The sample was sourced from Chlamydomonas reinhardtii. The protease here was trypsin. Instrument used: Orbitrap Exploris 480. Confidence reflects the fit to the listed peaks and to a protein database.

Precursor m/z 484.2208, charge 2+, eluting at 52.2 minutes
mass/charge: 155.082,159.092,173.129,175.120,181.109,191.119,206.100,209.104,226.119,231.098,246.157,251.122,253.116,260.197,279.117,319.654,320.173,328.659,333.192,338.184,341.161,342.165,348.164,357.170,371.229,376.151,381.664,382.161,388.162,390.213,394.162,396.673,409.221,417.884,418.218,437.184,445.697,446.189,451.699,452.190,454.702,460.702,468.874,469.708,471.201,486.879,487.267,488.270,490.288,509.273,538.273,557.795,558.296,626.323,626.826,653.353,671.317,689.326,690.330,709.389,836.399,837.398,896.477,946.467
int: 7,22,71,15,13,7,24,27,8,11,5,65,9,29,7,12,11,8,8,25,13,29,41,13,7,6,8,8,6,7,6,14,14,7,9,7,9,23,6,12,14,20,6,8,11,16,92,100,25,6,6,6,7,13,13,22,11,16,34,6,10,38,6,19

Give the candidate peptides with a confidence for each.
MFSDPGWK
Conf.: near certain, 98%

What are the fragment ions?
{"imm. W": 159.092, "a2": 251.122, "b2": 279.117, "y2": 333.192, "internal-PGW": 341.161, "y3": 390.213, "y4": 487.267, "y6-H2O": 671.317, "y6": 689.326, "y7": 836.399}

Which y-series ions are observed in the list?
y2, y3, y4, y6 and y7.

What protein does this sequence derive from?
phosphoglycerate mutase (2,3-diphosphoglycerate-independent) (CHLRE_06g272050v5, A8HVU5), residues 177 to 184; number of other genes with the same peptide: 1.

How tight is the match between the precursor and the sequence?
With a calculated m/z of 484.2207, the error comes to +0.1 ppm.

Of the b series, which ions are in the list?
b2.